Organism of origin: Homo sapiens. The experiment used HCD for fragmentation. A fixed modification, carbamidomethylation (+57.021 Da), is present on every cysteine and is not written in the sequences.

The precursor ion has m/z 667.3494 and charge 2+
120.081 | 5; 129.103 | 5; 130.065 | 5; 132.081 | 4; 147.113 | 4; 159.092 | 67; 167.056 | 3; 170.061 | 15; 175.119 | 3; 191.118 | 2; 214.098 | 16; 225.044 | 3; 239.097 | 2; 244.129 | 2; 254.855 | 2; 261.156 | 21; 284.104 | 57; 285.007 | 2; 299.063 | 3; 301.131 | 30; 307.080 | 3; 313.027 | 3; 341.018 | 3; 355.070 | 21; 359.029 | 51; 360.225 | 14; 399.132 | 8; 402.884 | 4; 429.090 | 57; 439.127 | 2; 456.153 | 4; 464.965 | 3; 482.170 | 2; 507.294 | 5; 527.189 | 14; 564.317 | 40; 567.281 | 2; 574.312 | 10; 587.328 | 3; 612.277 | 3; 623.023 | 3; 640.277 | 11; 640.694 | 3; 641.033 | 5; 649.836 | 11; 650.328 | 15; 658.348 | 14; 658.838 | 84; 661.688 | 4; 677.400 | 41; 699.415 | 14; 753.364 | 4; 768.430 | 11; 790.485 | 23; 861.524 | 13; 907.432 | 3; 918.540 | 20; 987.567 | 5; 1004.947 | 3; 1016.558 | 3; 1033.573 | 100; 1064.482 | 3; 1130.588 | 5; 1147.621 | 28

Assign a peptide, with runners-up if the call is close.
WNDGAILGFVNK
How sure: high
Close rivals: n/a

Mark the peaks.
120.081 imm. F; 129.103 y1-H2O; 147.113 y1; 159.092 imm. W; 244.129 y2-NH3; 261.156 y2; 284.104 b2-NH3; 301.131 b2; 360.225 y3; 399.132 b3-NH3; 456.153 b4-NH3; 507.294 y4; 527.189 b5-NH3; 564.317 y5; 574.312 y11²⁺; 640.277 b6-NH3; 658.348 p-H2O²⁺; 658.838 p-NH3²⁺; 677.400 y6; 753.364 b7-NH3; 790.485 y7; 861.524 y8; 918.540 y9; 1033.573 y10; 1130.588 y11-NH3; 1147.621 y11

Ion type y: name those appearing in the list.
y1, y2, y3, y4, y5, y6, y7, y8, y9, y10 and y11.

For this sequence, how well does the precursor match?
The computed m/z is 667.3486; the error is therefore +1.2 ppm.

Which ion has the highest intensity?
m/z 1033.573 = y10; the last 10 residues (DGAILGFVNK), charge 1+.

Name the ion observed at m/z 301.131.
m/z 301.131 is b2: the first 2 residues (WN), charge 1+.